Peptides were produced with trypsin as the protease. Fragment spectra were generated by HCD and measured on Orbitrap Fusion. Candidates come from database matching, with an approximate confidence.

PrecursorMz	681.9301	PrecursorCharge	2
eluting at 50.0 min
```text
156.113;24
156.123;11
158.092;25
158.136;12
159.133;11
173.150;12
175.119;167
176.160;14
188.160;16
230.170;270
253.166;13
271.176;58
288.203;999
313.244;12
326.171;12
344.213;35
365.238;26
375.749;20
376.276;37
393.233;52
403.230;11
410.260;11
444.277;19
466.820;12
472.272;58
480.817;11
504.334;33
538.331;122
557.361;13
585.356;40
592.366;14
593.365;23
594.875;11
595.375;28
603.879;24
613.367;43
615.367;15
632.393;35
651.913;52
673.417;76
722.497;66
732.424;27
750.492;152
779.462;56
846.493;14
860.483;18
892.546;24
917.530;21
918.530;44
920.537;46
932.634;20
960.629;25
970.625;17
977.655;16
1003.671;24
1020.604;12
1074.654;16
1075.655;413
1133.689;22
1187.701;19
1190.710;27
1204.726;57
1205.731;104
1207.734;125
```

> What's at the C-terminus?
R, arginine.

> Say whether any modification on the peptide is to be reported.
Yes. Modification list: a TMT 6/10/11-plex tag on the N-terminus and a TMT 6/10/11-plex tag on K2.

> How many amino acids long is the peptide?
It has 7 residues.

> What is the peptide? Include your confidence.
(tmt)-YK(tmt)PLDLR
Reliability: highly likely, 85%
Lower-ranked matches: -

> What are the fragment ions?
288.203: y2, 1075.655: b5, 230.170: tag ion, 175.119: y1, 750.492: b2, 538.331: b5(2+), 673.417: precursor-NH3(2+), 722.497: a2, 271.176: y2-NH3, 393.233: b1, 613.367: y5, 365.238: a1, 158.092: y1-NH3, 960.629: b4, 932.634: a4, 970.625: y6, 326.171: int. PLD, 480.817: b4(2+), 594.875: b6(2+), 403.230: y3
Apparently also in the isolation window: (tmt)-NQLFQQK(tmt), charge 2, m/z 682.41; its peaks: 376.276: y1, 472.272: b2, 504.334: y2, 585.356: b3, 632.393: y3, 732.424: b4, 779.462: y4, 860.483: b5, 892.546: y5, 1020.604: y6